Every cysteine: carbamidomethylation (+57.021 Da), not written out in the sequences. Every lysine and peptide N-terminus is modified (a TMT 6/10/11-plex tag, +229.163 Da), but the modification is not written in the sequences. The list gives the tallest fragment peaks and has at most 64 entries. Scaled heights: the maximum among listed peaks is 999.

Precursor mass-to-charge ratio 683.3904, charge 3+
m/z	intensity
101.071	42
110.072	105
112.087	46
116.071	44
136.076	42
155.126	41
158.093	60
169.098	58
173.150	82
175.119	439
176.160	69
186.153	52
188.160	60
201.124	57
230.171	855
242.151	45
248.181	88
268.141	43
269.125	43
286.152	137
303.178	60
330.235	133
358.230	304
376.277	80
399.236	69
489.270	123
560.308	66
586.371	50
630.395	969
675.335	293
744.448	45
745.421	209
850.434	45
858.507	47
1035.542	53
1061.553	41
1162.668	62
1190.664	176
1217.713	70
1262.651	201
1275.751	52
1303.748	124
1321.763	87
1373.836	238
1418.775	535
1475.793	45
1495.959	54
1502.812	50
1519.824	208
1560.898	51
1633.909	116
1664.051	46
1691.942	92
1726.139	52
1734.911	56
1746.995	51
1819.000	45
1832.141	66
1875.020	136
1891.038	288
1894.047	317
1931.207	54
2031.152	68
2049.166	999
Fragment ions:
ion	m/z
y1 +R	175.12
y2 +Q	303.18
y5 +TLL	630.40
y6 +N[+0.9840]	745.42
y7 +L	858.51
y10 +TGK	1373.84
b1 +Q	358.23
b2 +M	489.27
b3 +A	560.31
b4 +D	675.34
b7 +TGK	1190.66
b8 +L	1303.75
b9 +N[+0.9840]	1418.78
b10 +T	1519.82
y1-NH3	158.09
y2-NH3	286.15
y3-NH3	399.24
a1	330.24
a7	1162.67
a8	1275.75
int. LQ	242.15
imm Q	101.07
imm R-NH3	112.09
intact tag	230.17
Proposed peptides:
#1 QMADTGKLN[+0.9840]TLLQR	secure, 99%
Modifications: deamidation on N9
Bond coverage: 10 of 13
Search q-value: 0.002
Species: Homo sapiens
Observed mass: 2047.149 Da

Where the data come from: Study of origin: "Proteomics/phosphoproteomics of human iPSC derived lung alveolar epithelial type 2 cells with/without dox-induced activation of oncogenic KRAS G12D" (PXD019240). Biological source: Homo sapiens. Experimental condition: strain: iPSC line with NKX2-1 GFP and SFTPC tdTomato reporters; material: iPSC-derived alveolar epithelial type 2 cells; genotype: doxycycline-inducible KRAS G12D in AAVS1; extract: whole proteome; tmt mix: doxycycline vs vehicle. Proteins were cut into peptides with trypsin. The data come from Q Exactive HF-X. Charge deconvolution was applied to those fragments whose charge was readable.